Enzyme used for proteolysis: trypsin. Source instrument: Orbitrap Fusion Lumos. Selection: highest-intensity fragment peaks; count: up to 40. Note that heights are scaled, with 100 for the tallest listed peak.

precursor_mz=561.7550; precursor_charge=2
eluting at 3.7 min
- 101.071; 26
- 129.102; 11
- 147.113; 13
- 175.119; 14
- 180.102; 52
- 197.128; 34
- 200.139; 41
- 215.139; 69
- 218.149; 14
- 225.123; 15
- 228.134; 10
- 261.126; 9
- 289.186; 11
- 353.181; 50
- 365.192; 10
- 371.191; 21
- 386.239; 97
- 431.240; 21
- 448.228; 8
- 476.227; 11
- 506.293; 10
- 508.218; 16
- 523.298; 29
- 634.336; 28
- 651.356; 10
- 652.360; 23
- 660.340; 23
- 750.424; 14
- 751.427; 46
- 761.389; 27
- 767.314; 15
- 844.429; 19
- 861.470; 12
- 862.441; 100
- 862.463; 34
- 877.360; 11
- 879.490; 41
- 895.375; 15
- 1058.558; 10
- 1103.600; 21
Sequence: NIQC(+57.02)VSC(+57.02)NK (confidence 90%)
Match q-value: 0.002
Observed mass: 1121.495 Da
Fragment assignments:
101.071 imm(Q)
129.102 y1-18
147.113 y1
200.139 a2
228.134 b2
508.218 y4
767.314 y6
877.360 y7-18
895.375 y7